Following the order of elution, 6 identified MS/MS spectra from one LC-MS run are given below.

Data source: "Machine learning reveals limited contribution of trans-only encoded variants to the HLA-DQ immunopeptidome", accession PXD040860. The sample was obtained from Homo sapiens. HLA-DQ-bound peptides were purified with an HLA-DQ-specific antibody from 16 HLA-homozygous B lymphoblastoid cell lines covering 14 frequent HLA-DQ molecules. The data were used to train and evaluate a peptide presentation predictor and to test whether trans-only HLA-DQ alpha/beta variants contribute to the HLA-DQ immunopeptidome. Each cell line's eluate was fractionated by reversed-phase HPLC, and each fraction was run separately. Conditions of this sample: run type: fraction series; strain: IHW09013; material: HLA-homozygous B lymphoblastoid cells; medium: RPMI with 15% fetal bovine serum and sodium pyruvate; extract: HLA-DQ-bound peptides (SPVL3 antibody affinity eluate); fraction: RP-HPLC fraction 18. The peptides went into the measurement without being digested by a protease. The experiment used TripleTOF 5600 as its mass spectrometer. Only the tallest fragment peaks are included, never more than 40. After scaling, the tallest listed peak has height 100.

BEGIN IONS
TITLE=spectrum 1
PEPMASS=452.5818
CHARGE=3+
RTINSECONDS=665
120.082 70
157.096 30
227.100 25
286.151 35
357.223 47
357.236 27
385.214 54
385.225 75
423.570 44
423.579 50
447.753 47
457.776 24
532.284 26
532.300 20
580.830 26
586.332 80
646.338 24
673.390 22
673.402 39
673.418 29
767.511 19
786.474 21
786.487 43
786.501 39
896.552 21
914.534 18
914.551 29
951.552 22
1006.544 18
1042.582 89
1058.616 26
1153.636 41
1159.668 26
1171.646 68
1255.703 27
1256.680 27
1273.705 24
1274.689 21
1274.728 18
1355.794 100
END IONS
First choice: SPEGAGALLRKQE, probability 90%
Monoisotopic mass: 1354.7205 Da
Neutral mass: 1354.724 Da
Residues the ladder does not order: E3-A5, G6-A7, L9-E13
Assignments:
ion	m/z
y_5	673.402
y_6	786.487
y_8^2	457.776
y_11	1171.646
y_11^2	586.332
y_12^3	423.570
y_11-18	1153.636
b_11-17^2	532.300
a_2	157.096

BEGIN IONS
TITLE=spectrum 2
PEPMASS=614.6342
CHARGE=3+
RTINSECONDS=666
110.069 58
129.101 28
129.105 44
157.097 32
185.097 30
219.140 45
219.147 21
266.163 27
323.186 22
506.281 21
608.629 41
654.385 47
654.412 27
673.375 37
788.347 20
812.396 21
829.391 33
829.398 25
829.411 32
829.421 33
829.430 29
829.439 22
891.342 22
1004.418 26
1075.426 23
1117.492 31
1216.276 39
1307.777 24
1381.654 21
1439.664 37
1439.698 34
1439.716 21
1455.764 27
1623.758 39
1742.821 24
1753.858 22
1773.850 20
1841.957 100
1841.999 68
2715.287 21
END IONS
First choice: SPSDERGNECLLGHKTV, probability 90%
Monoisotopic mass: 1840.8738 Da
Neutral mass: 1840.881 Da
Residues the ladder does not order: S1-P2, S3-D4, E5-C10, L12-K15, T16-V17
Assignments:
ion	m/z
y_2	219.140
y_6	654.385
y_13	1455.764
y_15^2	829.398
b_2	185.097
b_10	1075.426
b_15	1623.758
b_15^2	812.396
a_2	157.097
precursor-18^3	608.629
int GHK	323.186
imm. H	110.069

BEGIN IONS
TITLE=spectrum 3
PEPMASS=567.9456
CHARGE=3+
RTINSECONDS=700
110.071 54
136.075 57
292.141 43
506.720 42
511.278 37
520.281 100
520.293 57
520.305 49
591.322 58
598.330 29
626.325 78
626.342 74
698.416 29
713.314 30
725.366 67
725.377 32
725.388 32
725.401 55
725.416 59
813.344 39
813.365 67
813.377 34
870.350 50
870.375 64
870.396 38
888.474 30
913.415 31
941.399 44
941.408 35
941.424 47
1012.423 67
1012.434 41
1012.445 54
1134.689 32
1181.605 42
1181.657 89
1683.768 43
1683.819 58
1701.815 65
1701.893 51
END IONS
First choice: ARPDDEEGAAVAPGHPL, probability 90%
Monoisotopic mass: 1700.8118 Da
Neutral mass: 1700.815 Da
Residues the ladder does not order: A1-E7, P13-L17
Assignments:
ion	m/z
y_5	520.293
y_6	591.322
b_7	813.344
b_8	870.350
b_9	941.399
b_10	1012.434
b_10^2	506.720
precursor	1701.815
imm. H	110.071

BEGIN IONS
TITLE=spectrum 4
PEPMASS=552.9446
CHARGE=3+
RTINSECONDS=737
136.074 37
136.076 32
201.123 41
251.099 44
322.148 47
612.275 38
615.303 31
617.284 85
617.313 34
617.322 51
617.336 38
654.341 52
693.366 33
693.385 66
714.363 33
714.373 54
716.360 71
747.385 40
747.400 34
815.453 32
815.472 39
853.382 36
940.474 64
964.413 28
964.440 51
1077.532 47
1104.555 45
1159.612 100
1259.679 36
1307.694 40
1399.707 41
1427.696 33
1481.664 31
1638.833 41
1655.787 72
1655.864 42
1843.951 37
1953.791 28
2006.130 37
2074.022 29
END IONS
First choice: YWDRNTQIYKAQA, probability 90%
Monoisotopic mass: 1655.8056 Da
Neutral mass: 1655.812 Da
Residues the ladder does not order: D3-Q7, Y9-A13
Assignments:
ion	m/z
y_6	693.385
y_11	1307.694
y_11^2	654.341
y_12^2	747.385
b_7	964.440
b_8	1077.532
b_9-17^2	612.275
a_2	322.148
imm. Y	136.076

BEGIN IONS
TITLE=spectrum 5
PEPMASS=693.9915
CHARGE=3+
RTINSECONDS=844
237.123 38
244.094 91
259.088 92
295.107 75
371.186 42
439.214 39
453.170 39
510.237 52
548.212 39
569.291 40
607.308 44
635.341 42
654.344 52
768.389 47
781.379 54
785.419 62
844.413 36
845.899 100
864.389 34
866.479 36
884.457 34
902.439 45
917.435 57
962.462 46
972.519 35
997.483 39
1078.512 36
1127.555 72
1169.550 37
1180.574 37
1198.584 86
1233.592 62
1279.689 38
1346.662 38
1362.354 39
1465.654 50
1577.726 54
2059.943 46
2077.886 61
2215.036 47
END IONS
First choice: DQMAQKSQSTQISQELEE, probability 90%
Monoisotopic mass: 2078.9426 Da
Neutral mass: 2078.953 Da
Residues the ladder does not order: D1-Q2, A4-Q8, S9-Q11, S13-Q14
Assignments:
ion	m/z
y_15^3	569.291
b_2	244.094
b_8	917.435
b_11	1233.592
b_12	1346.662
b_14^2	781.379
b_15^2	845.899
b_16^2	902.439
y_2-18	259.088
y_15-18^2	844.413

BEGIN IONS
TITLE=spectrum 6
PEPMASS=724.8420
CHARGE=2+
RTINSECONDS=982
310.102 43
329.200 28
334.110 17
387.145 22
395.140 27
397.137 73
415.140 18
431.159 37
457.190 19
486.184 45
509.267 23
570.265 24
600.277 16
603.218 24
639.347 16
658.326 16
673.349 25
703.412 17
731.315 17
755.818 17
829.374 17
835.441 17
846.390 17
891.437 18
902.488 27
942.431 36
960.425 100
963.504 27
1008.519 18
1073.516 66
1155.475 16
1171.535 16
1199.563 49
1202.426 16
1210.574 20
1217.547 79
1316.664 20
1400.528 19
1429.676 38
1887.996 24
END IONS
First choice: (-17.03)-QSESAQSKMLSGVGG, probability 99%
Monoisotopic mass: 1447.6613 Da
Neutral mass: 1447.669 Da
Residues the ladder does not order: Q1-S4, S7-K8, S11-G12
Assignments:
ion	m/z
y_9	835.441
y_10	963.504
b_4	415.140
b_5	486.184
b_8	829.374
b_9	960.425
b_10	1073.516
b_12	1217.547
b_13	1316.664
y_11-17^2	509.267
b_3-18	310.102
b_4-18	397.137
b_9-18	942.431
b_12-18	1199.563
b_12-18^2	600.277